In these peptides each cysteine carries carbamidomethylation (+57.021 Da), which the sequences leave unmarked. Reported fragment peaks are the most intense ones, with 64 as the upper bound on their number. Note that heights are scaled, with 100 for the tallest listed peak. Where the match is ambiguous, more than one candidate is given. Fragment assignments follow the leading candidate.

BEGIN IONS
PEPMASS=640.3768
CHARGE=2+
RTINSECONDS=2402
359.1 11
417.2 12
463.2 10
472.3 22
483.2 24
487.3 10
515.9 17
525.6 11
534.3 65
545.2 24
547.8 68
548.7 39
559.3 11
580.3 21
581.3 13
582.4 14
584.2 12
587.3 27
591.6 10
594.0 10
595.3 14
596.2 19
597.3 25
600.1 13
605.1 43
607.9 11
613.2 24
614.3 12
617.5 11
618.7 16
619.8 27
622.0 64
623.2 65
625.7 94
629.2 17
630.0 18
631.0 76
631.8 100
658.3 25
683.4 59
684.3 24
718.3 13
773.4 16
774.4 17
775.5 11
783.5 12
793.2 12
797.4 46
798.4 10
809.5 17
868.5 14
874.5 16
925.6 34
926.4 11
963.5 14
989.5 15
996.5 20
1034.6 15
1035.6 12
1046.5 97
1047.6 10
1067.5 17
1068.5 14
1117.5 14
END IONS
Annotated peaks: 359.1 (y3) | 487.3 (y4) | 683.4 (y6) | 797.4 (y7) | 868.5 (y8) | 925.6 (y9) | 996.5 (y10) | 1067.5 (y11) | 534.3 (y11^2+) | 483.2 (b6) | 597.3 (b7) | 1034.6 (b11) | 580.3 (b7-NH3) | 631.0 (precursor-H2O^2+) | 684.3 (y6 M+1) | 798.4 (y7 M+1) | 926.4 (y9 M+1) | 1035.6 (b11 M+1) | 1068.5 (y11 M+1)
Best match: IVAAGANPVQIAR (0.99)
Order taken from the database: I1-V2, P8-V9, A12-R13

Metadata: Enzymatic digestion was performed using trypsin. Ions fragmented via CID. Low-resolution MS/MS; allow 0.5 m/z on fragment masses.